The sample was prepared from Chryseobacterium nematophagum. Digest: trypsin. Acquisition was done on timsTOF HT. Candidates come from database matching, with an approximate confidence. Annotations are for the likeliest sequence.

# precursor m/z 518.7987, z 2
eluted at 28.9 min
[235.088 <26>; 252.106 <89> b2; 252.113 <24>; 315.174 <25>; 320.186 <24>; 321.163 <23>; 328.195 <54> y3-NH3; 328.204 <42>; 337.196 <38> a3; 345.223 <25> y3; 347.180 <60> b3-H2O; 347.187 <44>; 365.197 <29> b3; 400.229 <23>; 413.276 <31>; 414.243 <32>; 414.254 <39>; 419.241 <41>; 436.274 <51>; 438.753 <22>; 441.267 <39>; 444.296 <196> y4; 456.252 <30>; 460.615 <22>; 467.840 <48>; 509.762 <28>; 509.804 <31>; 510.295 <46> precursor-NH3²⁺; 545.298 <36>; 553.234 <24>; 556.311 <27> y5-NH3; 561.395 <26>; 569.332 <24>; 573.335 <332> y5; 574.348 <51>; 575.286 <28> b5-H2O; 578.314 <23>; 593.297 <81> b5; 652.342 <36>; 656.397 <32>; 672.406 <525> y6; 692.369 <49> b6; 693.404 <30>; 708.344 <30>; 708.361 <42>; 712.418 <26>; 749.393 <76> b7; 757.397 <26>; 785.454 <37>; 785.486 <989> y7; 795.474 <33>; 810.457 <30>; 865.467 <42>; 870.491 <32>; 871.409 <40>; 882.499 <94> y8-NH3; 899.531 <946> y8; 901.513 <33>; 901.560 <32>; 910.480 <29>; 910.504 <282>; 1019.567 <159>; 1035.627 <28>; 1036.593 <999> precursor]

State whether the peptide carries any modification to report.
Yes. Modification(s): deamidation on Q5.

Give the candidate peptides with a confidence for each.
1. HNLVQ(+0.98)VGIR [0.99]